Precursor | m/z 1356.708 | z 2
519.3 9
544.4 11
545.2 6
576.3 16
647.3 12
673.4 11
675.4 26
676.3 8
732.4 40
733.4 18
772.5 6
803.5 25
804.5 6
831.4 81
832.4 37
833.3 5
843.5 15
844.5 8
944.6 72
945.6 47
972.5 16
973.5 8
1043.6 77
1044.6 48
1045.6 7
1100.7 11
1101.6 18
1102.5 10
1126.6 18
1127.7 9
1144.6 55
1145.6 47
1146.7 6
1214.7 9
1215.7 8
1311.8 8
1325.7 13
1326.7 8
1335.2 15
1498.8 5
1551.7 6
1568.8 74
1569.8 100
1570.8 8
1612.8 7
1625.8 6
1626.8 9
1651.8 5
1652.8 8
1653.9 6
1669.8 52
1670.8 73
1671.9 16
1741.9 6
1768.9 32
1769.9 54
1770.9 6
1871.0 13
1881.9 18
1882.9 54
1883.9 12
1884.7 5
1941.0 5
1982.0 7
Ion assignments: 544.4 is y5, 673.4 is y6 +E, 772.5 is y7 +V, 843.5 is y8 +A, 972.5 is y9 +E, 1101.6 is y10 +E, 1214.7 is y11 +I, 1568.8 is y14 +PEQ, 1669.8 is y15 +T, 1768.9 is y16 +V, 1881.9 is y17 +I, 519.3 is b2 +[+229.1629]-EC[+57.0215], 576.3 is b3 +G, 675.4 is b4 +V, 732.4 is b5 +G, 831.4 is b6 +V, 944.6 is b7 +I, 1043.6 is b8 +V, 1144.6 is b9 +T, 1498.8 is b12 +PEQ, 1941.0 is b16, 1325.7 is y12-NH3, 1551.7 is y14-NH3, 1651.8 is y15-H2O, 1652.8 is y15-NH3, 1126.6 is b9-H2O, 647.3 is a4, 803.5 is a6, 676.3 is b4 isotope, 733.4 is b5 isotope, 832.4 is b6 isotope, 844.5 is y8 isotope, 945.6 is b7 isotope, 973.5 is y9 isotope, 1044.6 is b8 isotope, 1102.5 is y10 isotope, 1127.7 is b9-H2O isotope, 1145.6 is b9 isotope, 1215.7 is y11 isotope, 1326.7 is y12-NH3 isotope, 1653.9 is y15-NH3 isotope
Ranked matches:
* [+229.1629]-EC[+57.0215]GVGVIVTPEQIEEAVEAAINR, 99%
Chemical formula: C113[13C]4H195N30[15N]O40S; Calculated mass: 2711.4003 Da; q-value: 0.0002; From protein: Glutamine--tRNA ligase (QARS1, P47897); Position in protein: 110-132; Protein's organism: Homo sapiens; Observed mass: 2711.401 Da; Residues the ladder does not order: E1-C2, P10-Q12, A19-R23

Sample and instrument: organism=Homo sapiens. The sample: fraction: 2. The proteins underwent trypsin digestion. Tandem mass spectra were obtained on Orbitrap Fusion Lumos by means of CID fragmentation. The fragment scans are low resolution (about ±0.5 m/z).